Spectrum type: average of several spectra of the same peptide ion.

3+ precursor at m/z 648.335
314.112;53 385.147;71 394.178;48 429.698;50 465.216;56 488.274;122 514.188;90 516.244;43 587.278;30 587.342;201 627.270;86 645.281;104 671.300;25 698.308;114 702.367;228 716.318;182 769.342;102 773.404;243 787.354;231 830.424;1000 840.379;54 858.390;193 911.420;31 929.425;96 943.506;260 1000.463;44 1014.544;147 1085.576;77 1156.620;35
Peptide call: EMAAELAAAAALGADVAELR
Assignment confidence: very high
Modified residues: none; Cleavages seen: 11 of 19; Residues whose order the peaks leave open: E1-L6, A17-R20
Peak annotations:
314.112  b3-H2O+
385.147  b4-H2O+
488.274  y4+
514.188  b5-H2O+
587.342  y5+
627.270  b6-H2O+
645.281  b6+
698.308  b7-H2O+
702.367  y6+
716.318  b7+
769.342  b8-H2O+
773.404  y7+
787.354  b8+
830.424  y8+
840.379  b9-H2O+
858.390  b9+
911.420  b10-H2O+
929.425  b10+
943.506  y9+
1000.463  b11+
1014.544  y10+
1085.576  y11+
1156.620  y12+

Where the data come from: The sample is from Zea mays. These are CID spectra.